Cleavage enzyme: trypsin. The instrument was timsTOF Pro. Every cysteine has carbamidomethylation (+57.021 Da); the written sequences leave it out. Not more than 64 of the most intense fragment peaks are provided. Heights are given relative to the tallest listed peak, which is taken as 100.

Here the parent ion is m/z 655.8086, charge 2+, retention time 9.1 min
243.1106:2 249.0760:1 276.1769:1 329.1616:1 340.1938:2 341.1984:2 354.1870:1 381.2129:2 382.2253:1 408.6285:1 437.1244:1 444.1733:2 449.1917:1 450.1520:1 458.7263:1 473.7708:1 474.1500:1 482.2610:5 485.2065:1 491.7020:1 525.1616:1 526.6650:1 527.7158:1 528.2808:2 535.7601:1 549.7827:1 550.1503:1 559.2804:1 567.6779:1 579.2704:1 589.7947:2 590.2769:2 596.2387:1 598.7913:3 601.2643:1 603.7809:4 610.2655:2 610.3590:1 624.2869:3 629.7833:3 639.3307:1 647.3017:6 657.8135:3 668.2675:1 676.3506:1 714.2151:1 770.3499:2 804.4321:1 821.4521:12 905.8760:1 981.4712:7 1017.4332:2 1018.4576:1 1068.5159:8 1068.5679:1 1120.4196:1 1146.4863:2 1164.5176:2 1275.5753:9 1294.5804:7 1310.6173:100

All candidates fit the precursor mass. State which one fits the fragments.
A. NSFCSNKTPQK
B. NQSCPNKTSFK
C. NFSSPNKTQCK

B. The b and y ions that match come to 2 for A, 10 for B and 2 for C.

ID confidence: near certain
Ions assigned:
ion	m/z
y3	381.2129
y4	482.2610
y5	610.3590
y7	821.4521
y8	981.4712
y9	1068.5159
y10 2+	598.7913
b2	243.1106
b9	1017.4332
b10	1164.5176
y6-NH3 2+	354.1870
y7-NH3	804.4321
y10-H2O 2+	589.7947
y10-NH3 2+	590.2769
b10-H2O	1146.4863
precursor-NH3 2+	647.3017
precursor	1310.6173
internal PNKTS	528.2808